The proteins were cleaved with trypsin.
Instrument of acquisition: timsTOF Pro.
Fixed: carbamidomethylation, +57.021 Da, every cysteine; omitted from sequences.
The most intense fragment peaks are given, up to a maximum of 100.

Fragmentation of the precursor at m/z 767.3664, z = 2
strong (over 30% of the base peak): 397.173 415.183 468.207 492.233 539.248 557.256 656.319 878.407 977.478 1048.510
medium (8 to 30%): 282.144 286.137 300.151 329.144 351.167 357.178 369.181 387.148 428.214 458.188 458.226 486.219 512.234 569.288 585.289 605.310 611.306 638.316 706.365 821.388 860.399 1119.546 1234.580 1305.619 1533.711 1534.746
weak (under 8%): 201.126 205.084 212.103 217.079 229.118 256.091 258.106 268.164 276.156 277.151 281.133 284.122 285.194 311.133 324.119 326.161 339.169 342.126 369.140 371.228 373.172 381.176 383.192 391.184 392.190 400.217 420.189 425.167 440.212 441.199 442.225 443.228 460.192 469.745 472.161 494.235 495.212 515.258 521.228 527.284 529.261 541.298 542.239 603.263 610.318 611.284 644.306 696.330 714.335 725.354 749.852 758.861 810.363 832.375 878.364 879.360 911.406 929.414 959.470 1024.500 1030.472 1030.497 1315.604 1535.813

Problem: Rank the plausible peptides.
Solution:
1) EVADAAVGDTITDEK [high]

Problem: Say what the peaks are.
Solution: 276.156 = y2, 391.184 = y3, 492.233 = y4, 605.310 = y5, 706.365 = y6, 821.388 = y7, 878.407 = y8, 977.478 = y9, 1048.510 = y10, 1119.546 = y11, 1234.580 = y12, 1305.619 = y13, 229.118 = b2, 300.151 = b3, 415.183 = b4, 486.219 = b5, 557.256 = b6, 656.319 = b7, 929.414 = b10, 373.172 = y3-H2O, 860.399 = y8-H2O, 959.470 = y9-H2O, 1030.497 = y10-H2O, 644.306 = y13-H2O 2+, 282.144 = b3-H2O, 397.173 = b4-H2O, 468.207 = b5-H2O, 539.248 = b6-H2O, 638.316 = b7-H2O, 810.363 = b9-H2O, 911.406 = b10-H2O, 1024.500 = b11-H2O, 201.126 = a2, 458.226 = a5, 529.261 = a6, 758.861 = p-NH3 2+, 258.106 = int ADA, 286.137 = int VAD, 329.144 = int ADAA, 357.178 = int VADA

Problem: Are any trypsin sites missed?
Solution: No missed cleavages.

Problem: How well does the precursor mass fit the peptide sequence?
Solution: The computed m/z is 767.3676; the error is therefore -1.5 ppm.

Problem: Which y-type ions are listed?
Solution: y2, y3, y4, y5, y6, y7, y8, y9, y10, y11, y12 and y13.